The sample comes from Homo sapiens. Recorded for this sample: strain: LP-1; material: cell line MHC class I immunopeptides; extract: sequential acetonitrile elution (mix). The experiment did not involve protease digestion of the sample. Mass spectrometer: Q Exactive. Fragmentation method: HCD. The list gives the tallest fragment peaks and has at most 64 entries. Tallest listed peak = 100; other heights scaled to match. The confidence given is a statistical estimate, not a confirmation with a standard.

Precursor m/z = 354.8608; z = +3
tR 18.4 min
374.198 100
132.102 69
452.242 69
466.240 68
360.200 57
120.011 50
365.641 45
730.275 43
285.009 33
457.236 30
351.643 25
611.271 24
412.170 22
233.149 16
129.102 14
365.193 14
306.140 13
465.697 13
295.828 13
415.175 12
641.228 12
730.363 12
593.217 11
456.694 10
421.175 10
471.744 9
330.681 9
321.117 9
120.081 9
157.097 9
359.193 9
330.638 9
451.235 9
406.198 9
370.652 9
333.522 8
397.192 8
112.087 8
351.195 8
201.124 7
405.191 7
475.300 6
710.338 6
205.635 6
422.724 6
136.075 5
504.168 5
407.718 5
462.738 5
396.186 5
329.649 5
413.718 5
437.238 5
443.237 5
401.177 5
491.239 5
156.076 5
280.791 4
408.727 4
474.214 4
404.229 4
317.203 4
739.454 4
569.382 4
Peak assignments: 112.087 is immonium R-NH3, 132.102 is y1, 136.075 is immonium Y, 201.124 is y2-H2O, 205.635 is b3++, 330.681 is b5++, 365.193 is b6-H2O++, 374.198 is b6++, 413.718 is b7-H2O++, 422.724 is b7++, 457.236 is b8-H2O++, 466.240 is b8++, 730.363 is b6-NH3
Call: RPRYSSPSL (0.98)
Mods: none; Formula: C46H75N15O14; Theoretical neutral mass: 1061.5618 Da; Precursor mass error: -1.1 ppm; Explained intensity: 33%; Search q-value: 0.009; From protein: Contactin-5 (CNTN5, O94779); Location: 51-59; Species: Homo sapiens